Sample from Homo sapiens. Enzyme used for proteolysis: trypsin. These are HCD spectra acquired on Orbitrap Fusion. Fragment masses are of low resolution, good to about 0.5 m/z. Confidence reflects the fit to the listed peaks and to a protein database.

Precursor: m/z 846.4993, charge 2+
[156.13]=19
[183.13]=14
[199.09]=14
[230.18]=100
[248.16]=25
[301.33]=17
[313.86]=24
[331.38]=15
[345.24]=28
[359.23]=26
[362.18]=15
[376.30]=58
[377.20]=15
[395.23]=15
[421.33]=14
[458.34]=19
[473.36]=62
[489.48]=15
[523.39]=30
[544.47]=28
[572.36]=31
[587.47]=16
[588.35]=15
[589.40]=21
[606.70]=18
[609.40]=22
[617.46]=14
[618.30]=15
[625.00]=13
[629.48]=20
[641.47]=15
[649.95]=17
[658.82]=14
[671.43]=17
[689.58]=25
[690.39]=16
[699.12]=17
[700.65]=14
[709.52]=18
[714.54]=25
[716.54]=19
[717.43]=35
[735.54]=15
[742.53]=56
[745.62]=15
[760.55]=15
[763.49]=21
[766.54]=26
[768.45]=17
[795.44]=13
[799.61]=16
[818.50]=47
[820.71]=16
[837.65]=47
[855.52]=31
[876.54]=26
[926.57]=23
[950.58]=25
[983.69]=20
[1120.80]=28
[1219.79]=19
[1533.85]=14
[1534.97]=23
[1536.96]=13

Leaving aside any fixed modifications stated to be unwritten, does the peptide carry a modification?
Yes. Modification entry: a TMT 6/10/11-plex tag on the N-terminus and a TMT 6/10/11-plex tag on K11.

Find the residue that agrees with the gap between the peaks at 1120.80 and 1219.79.
The peaks are 98.99 apart, matching valine (V) with residue mass 99.07.

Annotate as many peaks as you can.
376.30 -> y1 +K[TMT6plex], 523.39 -> y2 +F, 709.52 -> y3 +W, 766.54 -> y4 +G, 950.58 -> y6 +LA, 1120.80 -> y8 +GI, 1219.79 -> y9 +V, 345.24 -> b1 +[TMT6plex]-D, 473.36 -> b2 +Q, 572.36 -> b3 +V, 629.48 -> b4 +G, 742.53 -> b5 +I, 855.52 -> b6 +L, 926.57 -> b7 +A, 983.69 -> b8 +G, 359.23 -> y1-NH3, 544.47 -> a3, 377.20 -> y1 iso1

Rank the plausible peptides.
[TMT6plex]-DQVGILAGWFK[TMT6plex]
Confidence: secure, 99%